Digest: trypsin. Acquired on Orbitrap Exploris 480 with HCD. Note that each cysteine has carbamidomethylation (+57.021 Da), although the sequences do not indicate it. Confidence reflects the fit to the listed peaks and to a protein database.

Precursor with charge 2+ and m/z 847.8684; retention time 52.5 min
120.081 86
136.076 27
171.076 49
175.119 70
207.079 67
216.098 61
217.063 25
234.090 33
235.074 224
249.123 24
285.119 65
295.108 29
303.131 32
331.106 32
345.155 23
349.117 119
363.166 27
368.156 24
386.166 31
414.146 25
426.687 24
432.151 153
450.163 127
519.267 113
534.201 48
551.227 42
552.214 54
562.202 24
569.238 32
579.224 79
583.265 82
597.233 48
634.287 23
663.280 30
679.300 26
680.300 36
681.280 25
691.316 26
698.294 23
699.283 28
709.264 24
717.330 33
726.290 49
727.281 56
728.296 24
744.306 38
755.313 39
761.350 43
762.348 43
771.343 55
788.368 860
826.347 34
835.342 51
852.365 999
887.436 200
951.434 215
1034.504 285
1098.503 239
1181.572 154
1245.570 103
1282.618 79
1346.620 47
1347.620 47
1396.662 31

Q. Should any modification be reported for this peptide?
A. Yes. Modification list: oxidation on M1 and oxidation on M11.

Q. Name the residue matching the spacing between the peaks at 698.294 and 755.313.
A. gap=57.019; residue=glycine (G); residue mass=57.021

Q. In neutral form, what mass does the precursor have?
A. Neutral mass: 1693.722 Da; formula: (m/z − 1.00728) × 2.

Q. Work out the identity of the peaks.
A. 120.081: immonium F; 171.076: b2-CH4SO; 175.119: y1; 207.079: a2; 216.098: int NT; 217.063: b2-H2O; 235.074: b2; 249.123: int TF; 285.119: b3-CH4SO; 303.131: int SNT; 331.106: b3-H2O; 345.155: int NTF-H2O; 349.117: b3; 363.166: int NTF; 386.166: b4-CH4SO; 426.687: y7^2+; 432.151: b4-H2O; 450.163: b4; 519.267: y4-CH4SO; 569.238: a5; 579.224: b5-H2O; 583.265: y4; 597.233: b5; 680.300: b6-CH4SO; 691.316: y6-CH4SO; 698.294: y5; 726.290: b6-H2O; 727.281: b6-NH3; 744.306: b6; 755.313: y6; 788.368: y7-CH4SO; 826.347: b7-NH3; 835.342: y7-NH3; 852.365: y7; 887.436: y8-CH4SO; 951.434: y8; 1034.504: y9-CH4SO; 1098.503: y9; 1181.572: y10-CH4SO; 1245.570: y10; 1282.618: y11-CH4SO; 1346.620: y11; 1347.620: y11 13C; 1396.662: y12-CH4SO

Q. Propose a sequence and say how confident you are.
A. M[Oxidation]SNTFFVPGDM[Oxidation]NFR
ID confidence: confident

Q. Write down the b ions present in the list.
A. b2, b3, b4, b5 and b6.